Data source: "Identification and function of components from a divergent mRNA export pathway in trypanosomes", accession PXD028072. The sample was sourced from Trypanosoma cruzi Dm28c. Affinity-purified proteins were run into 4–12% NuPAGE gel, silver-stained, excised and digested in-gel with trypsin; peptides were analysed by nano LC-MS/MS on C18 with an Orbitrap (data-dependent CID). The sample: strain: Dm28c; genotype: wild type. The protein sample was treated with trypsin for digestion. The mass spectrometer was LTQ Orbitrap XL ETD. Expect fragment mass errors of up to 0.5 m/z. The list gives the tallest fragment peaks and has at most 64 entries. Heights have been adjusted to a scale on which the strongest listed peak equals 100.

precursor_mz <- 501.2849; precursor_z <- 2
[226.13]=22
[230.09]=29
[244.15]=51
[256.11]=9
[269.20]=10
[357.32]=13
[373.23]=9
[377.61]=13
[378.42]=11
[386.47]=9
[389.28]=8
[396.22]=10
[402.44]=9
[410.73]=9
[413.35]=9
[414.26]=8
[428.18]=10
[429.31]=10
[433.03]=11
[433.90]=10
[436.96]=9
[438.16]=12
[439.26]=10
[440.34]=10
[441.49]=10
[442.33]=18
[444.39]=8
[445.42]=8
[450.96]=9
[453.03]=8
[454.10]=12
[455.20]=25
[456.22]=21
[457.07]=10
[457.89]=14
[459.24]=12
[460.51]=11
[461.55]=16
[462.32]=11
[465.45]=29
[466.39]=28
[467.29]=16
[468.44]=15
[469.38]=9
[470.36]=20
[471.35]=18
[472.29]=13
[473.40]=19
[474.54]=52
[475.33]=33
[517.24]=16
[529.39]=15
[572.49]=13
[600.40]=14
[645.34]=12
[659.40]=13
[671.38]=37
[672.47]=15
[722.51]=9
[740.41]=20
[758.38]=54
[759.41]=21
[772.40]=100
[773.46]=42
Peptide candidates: {"TQTADKIPK": 0.99}
Mods: none
Molecular formula: C43H76N12O15
Calculated monoisotopic mass: 1000.5553 Da
Precursor error: -0.1 ppm
Intensity explained: 39%
Cleavages seen: 6 of 8
Order taken from the database: T1-Q2, P8-K9
Identified fragments:
- y2, 244.15
- y3, 357.32
- y5, 600.40
- y6, 671.38
- y7, 772.40
- b2, 230.09
- b5, 517.24
- b6, 645.34
- b7, 758.38
- y2-18, 226.13
- b7-18, 740.41
- y6 13C, 672.47
- b7 13C, 759.41
- y7 13C, 773.46